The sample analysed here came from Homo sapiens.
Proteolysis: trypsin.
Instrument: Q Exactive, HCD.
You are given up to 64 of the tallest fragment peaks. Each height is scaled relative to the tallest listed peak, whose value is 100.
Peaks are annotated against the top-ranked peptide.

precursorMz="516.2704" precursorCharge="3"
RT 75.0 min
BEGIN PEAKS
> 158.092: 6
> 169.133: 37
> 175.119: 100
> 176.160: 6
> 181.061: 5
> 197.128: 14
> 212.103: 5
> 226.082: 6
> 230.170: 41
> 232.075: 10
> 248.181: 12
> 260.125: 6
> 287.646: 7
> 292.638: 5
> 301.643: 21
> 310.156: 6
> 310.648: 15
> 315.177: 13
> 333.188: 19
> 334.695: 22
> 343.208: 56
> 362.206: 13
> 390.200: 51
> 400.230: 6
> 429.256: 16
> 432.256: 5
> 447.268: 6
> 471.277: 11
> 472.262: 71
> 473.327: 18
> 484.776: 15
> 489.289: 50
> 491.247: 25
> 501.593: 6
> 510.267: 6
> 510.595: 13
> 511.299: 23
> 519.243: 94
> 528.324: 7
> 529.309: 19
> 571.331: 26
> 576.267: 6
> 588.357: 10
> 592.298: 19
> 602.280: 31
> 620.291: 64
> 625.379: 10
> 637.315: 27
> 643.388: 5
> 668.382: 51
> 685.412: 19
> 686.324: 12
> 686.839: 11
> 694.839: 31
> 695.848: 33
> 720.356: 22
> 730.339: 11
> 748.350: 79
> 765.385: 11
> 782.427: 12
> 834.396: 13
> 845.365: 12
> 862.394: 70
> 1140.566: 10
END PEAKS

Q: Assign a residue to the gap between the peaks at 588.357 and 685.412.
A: The residue matching the gap of 97.055 is proline (P), residue mass 97.053.

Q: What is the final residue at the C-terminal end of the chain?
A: It is arginine (R).

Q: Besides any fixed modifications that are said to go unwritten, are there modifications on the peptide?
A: Yes, report a TMT 6/10/11-plex tag on the N-terminus and carbamidomethylation on C1.

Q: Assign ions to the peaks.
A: {"175.119": "y(1)", "489.289": "y(4)", "588.357": "y(5)", "685.412": "y(6)", "343.208": "y(6)(2+)", "400.230": "y(7)(2+)", "390.200": "b(1)", "519.243": "b(2)", "620.291": "b(3)", "748.350": "b(4)", "862.394": "b(5)", "686.839": "b(10)(2+)", "158.092": "y(1)-NH3", "471.277": "y(4)-H2O", "472.262": "y(4)-NH3", "571.331": "y(5)-NH3", "668.382": "y(6)-NH3", "334.695": "y(6)-NH3(2+)", "782.427": "y(7)-NH3", "1140.566": "y(10)-NH3", "602.280": "b(3)-H2O", "730.339": "b(4)-H2O", "845.365": "b(5)-NH3", "362.206": "a(1)", "491.247": "a(2)", "592.298": "a(3)", "720.356": "a(4)", "834.396": "a(5)", "510.267": "prec-H2O(3+)", "510.595": "prec-NH3(3+)", "169.133": "internal-PV-CO", "197.128": "internal-PV", "212.103": "internal-NP", "315.177": "internal-SAR", "511.299": "internal-PVSAR", "230.170": "whole tag"}

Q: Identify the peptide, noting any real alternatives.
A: (+229.16)-C(+57.02)ETQNPVSARR
Probability correct: 0.99

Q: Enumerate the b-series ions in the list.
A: b1, b2, b3, b4, b5 and b10.

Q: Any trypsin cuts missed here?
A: 1 altogether: after R10.

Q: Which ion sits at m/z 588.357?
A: m/z 588.357 represents y(5), namely the last 5 residues (VSARR), charge 1+.